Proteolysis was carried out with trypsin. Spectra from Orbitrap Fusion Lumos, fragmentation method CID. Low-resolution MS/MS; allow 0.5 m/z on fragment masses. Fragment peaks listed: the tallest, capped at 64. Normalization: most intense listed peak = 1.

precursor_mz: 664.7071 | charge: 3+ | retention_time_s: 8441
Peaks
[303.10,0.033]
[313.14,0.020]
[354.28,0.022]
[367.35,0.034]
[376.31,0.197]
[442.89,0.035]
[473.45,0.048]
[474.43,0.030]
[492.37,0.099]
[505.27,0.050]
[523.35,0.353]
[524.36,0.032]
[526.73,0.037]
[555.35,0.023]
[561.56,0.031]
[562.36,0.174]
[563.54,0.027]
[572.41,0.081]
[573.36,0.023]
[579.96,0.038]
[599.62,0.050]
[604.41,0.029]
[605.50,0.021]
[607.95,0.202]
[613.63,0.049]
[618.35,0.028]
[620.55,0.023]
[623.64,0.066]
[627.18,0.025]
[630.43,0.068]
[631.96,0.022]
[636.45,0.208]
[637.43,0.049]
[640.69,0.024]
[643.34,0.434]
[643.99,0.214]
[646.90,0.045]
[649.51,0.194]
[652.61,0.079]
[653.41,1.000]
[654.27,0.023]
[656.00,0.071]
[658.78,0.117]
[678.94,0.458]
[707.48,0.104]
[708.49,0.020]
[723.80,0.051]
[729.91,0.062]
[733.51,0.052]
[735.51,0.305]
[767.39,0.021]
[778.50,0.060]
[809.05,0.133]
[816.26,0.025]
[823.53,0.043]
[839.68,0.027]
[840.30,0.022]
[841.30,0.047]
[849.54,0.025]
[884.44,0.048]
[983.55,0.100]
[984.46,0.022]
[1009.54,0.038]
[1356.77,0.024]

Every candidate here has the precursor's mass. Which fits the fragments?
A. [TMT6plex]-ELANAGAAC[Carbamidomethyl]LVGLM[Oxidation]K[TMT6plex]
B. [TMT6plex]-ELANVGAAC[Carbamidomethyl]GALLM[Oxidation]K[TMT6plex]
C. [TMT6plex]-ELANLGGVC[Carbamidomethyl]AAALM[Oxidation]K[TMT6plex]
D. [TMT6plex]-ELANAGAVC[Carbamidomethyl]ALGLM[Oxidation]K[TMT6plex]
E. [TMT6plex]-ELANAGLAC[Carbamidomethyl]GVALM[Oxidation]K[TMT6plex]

It's C: [TMT6plex]-ELANLGGVC[Carbamidomethyl]AAALM[Oxidation]K[TMT6plex].

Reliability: confident, 99%
Peak identities:
- b12++, 678.94
- b11++, 643.34
- y2, 523.35
- b13++, 735.51
- y3, 636.45
- b10++, 607.95
- y1, 376.31
- b14++, 809.05
- p-H2O+++, 658.78
- y4, 707.48
- b8, 983.55
- b8++, 492.37
- b9++, 572.41
- y5, 778.50
- y3 13C, 637.43
- y7, 1009.54
- b7++, 442.89
- y2 13C, 524.36
- y6, 849.54
- b12, 1356.77
- y4++, 354.28
- b8 13C, 984.46
- y4 13C, 708.49